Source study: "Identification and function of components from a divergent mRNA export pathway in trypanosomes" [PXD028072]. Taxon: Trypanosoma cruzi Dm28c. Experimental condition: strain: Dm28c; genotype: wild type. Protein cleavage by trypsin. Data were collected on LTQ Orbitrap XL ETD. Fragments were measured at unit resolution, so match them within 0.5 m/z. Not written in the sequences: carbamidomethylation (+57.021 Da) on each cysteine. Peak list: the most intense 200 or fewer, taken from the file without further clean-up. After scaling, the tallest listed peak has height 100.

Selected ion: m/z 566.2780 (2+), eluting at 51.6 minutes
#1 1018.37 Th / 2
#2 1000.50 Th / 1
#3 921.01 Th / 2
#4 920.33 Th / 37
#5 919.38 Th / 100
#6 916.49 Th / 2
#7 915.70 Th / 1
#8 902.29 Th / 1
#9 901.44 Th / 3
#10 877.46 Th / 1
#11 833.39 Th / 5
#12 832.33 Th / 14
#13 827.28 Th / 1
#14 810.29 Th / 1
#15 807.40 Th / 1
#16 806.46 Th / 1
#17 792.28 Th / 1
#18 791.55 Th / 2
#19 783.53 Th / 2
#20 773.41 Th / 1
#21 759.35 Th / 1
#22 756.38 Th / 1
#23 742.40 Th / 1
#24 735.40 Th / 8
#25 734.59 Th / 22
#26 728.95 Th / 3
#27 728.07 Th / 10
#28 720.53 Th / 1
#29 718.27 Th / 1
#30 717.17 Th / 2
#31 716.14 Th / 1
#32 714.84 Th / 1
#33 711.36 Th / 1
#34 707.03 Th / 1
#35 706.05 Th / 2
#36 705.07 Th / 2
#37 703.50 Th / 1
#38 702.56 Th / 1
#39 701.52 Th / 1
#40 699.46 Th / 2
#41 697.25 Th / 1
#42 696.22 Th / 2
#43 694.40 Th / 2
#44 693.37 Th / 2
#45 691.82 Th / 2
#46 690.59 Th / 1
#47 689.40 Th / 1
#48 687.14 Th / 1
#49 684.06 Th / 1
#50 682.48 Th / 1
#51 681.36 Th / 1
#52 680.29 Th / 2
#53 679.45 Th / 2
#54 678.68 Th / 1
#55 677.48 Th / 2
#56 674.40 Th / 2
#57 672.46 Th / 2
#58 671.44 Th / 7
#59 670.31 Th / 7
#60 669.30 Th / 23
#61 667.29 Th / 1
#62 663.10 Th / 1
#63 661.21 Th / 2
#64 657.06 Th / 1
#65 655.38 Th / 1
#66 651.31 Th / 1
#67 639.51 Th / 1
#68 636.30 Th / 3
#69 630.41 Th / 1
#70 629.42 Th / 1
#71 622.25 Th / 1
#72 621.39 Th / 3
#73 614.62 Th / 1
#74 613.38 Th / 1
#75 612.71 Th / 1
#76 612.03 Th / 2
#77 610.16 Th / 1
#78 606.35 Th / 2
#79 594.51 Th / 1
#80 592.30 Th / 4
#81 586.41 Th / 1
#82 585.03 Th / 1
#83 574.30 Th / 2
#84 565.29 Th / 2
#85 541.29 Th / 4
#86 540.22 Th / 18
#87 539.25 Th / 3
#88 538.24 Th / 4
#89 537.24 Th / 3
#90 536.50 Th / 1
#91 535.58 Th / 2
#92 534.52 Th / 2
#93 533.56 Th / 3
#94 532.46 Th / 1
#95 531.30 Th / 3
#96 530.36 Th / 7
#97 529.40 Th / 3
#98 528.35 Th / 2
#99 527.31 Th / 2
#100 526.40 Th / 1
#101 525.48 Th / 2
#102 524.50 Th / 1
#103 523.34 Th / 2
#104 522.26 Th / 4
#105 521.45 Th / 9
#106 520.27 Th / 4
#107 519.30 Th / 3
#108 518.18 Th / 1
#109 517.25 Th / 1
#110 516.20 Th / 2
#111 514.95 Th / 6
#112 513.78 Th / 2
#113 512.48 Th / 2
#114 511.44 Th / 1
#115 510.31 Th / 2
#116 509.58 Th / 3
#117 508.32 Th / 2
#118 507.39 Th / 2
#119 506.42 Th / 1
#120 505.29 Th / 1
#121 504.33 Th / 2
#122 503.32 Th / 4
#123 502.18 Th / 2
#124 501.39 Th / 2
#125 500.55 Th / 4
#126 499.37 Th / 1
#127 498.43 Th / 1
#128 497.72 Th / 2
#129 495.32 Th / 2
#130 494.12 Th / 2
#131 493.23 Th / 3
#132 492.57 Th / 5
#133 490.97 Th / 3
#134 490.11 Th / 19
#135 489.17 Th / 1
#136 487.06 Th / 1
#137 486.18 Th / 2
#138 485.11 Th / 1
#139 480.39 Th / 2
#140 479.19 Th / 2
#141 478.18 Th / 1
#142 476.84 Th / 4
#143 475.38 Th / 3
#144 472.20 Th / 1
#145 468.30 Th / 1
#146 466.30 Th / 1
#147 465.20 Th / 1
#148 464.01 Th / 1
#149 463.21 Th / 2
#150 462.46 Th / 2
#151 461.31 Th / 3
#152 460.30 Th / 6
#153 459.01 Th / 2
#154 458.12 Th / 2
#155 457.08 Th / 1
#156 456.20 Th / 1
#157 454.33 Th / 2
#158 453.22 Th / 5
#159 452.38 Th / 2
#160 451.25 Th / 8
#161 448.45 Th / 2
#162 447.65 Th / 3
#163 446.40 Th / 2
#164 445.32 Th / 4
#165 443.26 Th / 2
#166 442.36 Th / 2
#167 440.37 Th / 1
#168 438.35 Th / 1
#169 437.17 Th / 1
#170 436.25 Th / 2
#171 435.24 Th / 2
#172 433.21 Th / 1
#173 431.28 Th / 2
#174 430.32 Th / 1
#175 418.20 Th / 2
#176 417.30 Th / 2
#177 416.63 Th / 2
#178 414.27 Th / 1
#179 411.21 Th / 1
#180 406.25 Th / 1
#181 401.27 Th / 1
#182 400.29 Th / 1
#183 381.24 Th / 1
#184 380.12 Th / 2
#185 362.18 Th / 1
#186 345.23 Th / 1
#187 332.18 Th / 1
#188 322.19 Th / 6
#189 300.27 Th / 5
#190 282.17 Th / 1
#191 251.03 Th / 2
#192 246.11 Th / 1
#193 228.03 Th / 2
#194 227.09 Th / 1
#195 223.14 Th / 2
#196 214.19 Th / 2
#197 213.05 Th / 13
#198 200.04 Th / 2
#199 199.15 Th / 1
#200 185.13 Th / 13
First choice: LVSYESMFR [99%]
Modified residues: none
Molecular formula: C51H78N12O15S
Calculated mass: 1130.5430 Da
Precursor error: -1.4 ppm
Backbone bonds with an ion: 7 of 8
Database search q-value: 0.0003
Taxon: Trypanosoma cruzi
Precursor neutral mass: 1130.541 Da
Order taken from the database: F8-R9
Assigned peaks:
y_7 919.38
y_7 M+1 920.33
y_5 669.30
y_4 540.22
y_6 832.33
b_2 213.05
a_2 185.13
y_5 M+1 670.31
y_2 322.19
y_3 453.22
b_3 300.27
y_6 M+1 833.39
y_4 M+1 541.29
b_4-H2O 445.32
b_5 592.30
y_7-H2O 901.44
y_8 1018.37
b_5-H2O 574.30
b_6 679.45
b_4-H2O M+1 446.40
y_7-H2O M+1 902.29